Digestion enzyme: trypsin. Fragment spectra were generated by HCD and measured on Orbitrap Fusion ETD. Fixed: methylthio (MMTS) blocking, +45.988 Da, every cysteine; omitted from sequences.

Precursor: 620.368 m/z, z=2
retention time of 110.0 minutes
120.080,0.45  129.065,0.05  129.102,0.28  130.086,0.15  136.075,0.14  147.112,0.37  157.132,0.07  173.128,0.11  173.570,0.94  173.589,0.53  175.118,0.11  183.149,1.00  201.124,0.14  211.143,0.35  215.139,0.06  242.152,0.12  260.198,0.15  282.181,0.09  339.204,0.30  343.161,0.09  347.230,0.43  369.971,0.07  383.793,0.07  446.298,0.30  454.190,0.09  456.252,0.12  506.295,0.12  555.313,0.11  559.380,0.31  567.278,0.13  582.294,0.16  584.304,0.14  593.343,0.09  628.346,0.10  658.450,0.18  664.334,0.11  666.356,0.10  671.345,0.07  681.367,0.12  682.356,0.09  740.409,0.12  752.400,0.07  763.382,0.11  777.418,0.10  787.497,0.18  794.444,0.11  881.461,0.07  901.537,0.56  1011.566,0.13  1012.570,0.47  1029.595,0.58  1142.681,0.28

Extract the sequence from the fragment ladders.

Precursor m/z 620.368 at 2+ works out to 1238.721 Da neutral mass.

y ladder from the C-terminus, baseline water + proton = 19.018:
y1 147.112: +128.094 = K
y2 260.198: +113.086 = L/I
y3 347.230: +87.032 = S
y4 446.298: +99.068 = V
y5 559.380: +113.082 = L/I
y6 658.450: +99.070 = V
y7 787.497: +129.047 = E
y8 901.537: +114.040 = N
y9 1029.595: +128.058 = Q
y10 1142.681: +113.086 = L/I
Delta (MH+ - last y): 97.05 = P

b series, N-terminal end first, starting from the mass of a proton (1.007):
b2 211.143: +210.136 = perhaps L/I + P (order unknown)
b3 339.204: +128.061 = Q
b5 582.294: +243.090 = perhaps D + Q, or E + N, or G + W (order unknown)
b7 794.444: +212.150 = perhaps L/I + V (order unknown)

Peptide matched to the spectrum: PLQNEVLVSLK, computed mass 1238.723 Da. The masses do not tell L from I, so that choice is not read from the ladders.

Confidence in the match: secure
Fragment matches: y1-H2O 129.102, y1-NH3 130.086, y1 147.112, SL-CO internal 173.128, a2 183.149, SL internal 201.124, b2 211.143, LQ internal 242.152, y2 260.198, b3 339.204, NEV internal 343.161, y3 347.230, y4 446.298, y9-H2O 2+ 506.295, y5 559.380, b5 582.294, y6 658.450, b6-NH3 664.334, b7-NH3 777.418, y7 787.497, b7 794.444, y8 901.537, y9-NH3 1012.570, y9 1029.595, y10 1142.681